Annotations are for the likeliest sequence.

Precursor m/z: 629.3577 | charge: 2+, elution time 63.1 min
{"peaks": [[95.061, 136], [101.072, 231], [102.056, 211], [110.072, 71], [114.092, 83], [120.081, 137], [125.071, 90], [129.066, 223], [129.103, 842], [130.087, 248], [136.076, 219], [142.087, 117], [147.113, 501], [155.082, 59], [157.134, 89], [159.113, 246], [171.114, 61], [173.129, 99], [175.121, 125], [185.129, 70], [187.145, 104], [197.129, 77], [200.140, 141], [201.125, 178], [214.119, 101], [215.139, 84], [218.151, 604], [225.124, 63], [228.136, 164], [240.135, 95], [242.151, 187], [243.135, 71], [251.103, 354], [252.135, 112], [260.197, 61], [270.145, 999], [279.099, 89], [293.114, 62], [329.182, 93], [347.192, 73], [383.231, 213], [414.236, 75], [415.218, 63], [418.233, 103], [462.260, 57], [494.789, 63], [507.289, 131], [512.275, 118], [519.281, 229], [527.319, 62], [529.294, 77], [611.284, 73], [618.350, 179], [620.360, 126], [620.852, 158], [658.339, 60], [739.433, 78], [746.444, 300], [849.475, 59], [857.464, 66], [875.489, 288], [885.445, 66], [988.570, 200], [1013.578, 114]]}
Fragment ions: y1 +K = 147.113 | y2 +A = 218.151 | y3 +E = 347.192 | y4 +A = 418.233 | y5 +T = 519.281 | y6 +V = 618.350 | y7 +K = 746.444 | y8 +E = 875.489 | y9 +L = 988.570 | y9^2 = 494.789 | b1 +(+27.99)-L = 142.087 | b2 +Q = 270.145 | b3 +L = 383.231 | b4 +E = 512.275 | b6 +KV = 739.433 | y1-18 = 129.103 | y1-17 = 130.087 | y2-18 = 200.140 | y2-17 = 201.125 | y3-18 = 329.182 | b2-18 = 252.135 | a1 = 114.092 | a2 = 242.151 | parent-18^2 = 620.360 | parent-17^2 = 620.852 | int(LE-28) = 215.139 | int(LE-18) = 225.124 | int(LE) = 243.135 | immonium Q = 101.072 | immonium E = 102.056
Rank 1: (+27.99)-LQLEKVTAEAK, 90%
PTMs: formylation on the N-terminus | Elemental formula: C55H96N14O19 | Monoisotopic mass: 1256.6976 Da | Explained intensity: 65% | Bonds covered: 10 of 10 | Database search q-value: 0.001 | Order taken from the database: none

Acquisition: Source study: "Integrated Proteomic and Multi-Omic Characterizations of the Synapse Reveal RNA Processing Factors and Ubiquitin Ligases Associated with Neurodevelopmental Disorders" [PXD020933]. The study covers Homo sapiens and Mus musculus. Sample details: material: cortex; genotype: wild type; treatment: immunoprecipitation with anti-CUL3; time: adult; extract: immunoprecipitate. Proteolysis: trypsin. Spectra were acquired by HCD fragmentation; the instrument was Q Exactive.